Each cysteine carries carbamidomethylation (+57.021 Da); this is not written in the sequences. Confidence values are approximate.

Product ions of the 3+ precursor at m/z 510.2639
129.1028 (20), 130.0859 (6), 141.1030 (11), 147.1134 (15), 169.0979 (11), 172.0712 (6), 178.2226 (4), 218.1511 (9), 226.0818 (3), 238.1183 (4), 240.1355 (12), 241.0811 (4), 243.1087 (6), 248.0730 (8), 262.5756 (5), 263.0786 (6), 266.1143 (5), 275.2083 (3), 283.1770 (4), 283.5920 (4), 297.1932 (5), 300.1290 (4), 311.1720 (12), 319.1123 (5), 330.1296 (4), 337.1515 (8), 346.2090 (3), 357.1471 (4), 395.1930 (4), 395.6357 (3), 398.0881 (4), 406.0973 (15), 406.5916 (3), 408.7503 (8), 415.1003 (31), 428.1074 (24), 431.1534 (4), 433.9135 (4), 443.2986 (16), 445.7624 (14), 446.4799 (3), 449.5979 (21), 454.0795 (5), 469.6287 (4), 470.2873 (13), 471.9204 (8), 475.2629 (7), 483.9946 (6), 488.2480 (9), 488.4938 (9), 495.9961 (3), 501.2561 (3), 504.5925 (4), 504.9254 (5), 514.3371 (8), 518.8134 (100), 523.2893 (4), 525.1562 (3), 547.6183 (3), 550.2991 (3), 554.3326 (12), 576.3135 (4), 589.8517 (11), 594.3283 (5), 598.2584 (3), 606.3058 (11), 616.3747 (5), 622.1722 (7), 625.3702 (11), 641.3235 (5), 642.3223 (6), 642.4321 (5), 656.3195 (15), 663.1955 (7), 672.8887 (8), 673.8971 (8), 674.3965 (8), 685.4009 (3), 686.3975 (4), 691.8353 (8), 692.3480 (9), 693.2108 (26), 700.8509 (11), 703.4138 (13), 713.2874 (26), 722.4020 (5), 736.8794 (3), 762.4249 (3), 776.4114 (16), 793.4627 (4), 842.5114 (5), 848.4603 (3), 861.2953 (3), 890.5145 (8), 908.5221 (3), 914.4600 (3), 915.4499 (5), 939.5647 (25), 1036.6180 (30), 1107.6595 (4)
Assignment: DDRPNDLSLREAK
Conf.: fairly confident
Other possibilities: nothing close
Chemical formula: C62H105N21O24
Matched intensity: 18%
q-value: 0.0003
Measured neutral mass: 1527.770 Da
Assigned peaks: b(6) (713.2874), y(1)-H2O (129.1028), y(1) (147.1134), b(11)++ (656.3195), y(6) (703.4138), y(2) (218.1511), b(12)++ (691.8353), y(7)++ (408.7503), y(12)+++ (471.9204), y(1)-NH3 (130.0859), y(5) (616.3747), precursor-NH3+++ iso1 (504.9254), precursor-NH3+++ (504.5925), y(9)++ (523.2893), b(6)++ (357.1471), b(5) (598.2584), y(6)-H2O (685.4009)
Likely co-fragmented peptide: NGAGLMVNSR, charge 2, m/z 509.76; its peaks: b(2) (172.0712), b(3) (243.1087), b(4) (300.1290), y(4) (475.2629), y(5) (606.3058), y(7) (776.4114)

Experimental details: Proteins were cut into peptides with trypsin. Acquisition details: instrument Orbitrap Fusion Lumos, fragmentation HCD.